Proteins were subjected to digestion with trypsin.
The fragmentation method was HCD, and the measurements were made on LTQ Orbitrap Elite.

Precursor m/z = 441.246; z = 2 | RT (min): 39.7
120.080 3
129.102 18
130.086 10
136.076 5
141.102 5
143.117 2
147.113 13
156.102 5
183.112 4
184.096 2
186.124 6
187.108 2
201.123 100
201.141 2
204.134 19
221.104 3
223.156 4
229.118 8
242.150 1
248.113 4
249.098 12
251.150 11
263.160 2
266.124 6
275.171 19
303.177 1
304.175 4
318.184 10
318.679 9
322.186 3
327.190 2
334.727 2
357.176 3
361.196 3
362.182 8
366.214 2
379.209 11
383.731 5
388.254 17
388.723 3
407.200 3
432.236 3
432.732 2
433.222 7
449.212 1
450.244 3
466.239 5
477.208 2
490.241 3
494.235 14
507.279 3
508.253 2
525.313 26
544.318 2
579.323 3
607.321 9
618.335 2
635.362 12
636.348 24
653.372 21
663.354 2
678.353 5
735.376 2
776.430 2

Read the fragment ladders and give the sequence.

At charge 2+, a precursor m/z of 441.246 gives a neutral mass of 880.477 Da.

The y-ion series, read from the C-terminus, with a start of 19.018 (water plus a proton):
y1 147.113: +128.095 = K
y2 204.134: +57.021 = G
y3 275.171: +71.037 = A
y4 388.254: +113.083 = L/I
y5 525.313: +137.059 = H
y6 653.372: +128.059 = Q
Whole peptide (MH+) minus the last y ion: 228.11 = a gap that could be D + L/I, or E + V, or M + P

For the b series, read from the N-terminus and start from a proton (1.007):
b2 229.118: +228.111 = a gap that could be D + L/I, or E + V, or M + P
b3 357.176: +128.058 = Q
b4 494.235: +137.059 = H
b5 607.321: +113.086 = L/I
b6 678.353: +71.032 = A
b7 735.376: +57.023 = G
What remains between the final b ion and the whole peptide (MH+, less water)? 128.10 = K

What the steps support is (228.111 Da)QHLAGK; they leave the rest open. L is written for L/I.

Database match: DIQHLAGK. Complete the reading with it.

The gap of 228.111 is DI, calculated 228.111.
Total: 880.477 Da calculated, 880.477 Da from the precursor.

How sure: very strong
Interpreted peaks:
a2	201.12
y5	525.31
y6-NH3	636.35
y6	653.37
y3	275.17
y2	204.13
y1-H2O	129.10
y4	388.25
b4	494.24
y1	147.11
IQH internal	379.21
HL internal	251.15
y1-NH3	130.09
y6-NH3^2	318.68
b5	607.32
b2	229.12
QH internal	266.12
y2-H2O	186.12
a4	466.24
b6	678.35
y7^2	383.73
HL-CO internal	223.16
QHLA internal	450.24
HLA internal	322.19
b3	357.18
a5	579.32
p-H2O^2	432.24
b7	735.38
y6^2	327.19
y2-NH3	187.11
y5^2	263.16
p-NH3^2	432.73
b4-NH3	477.21
IQ internal	242.15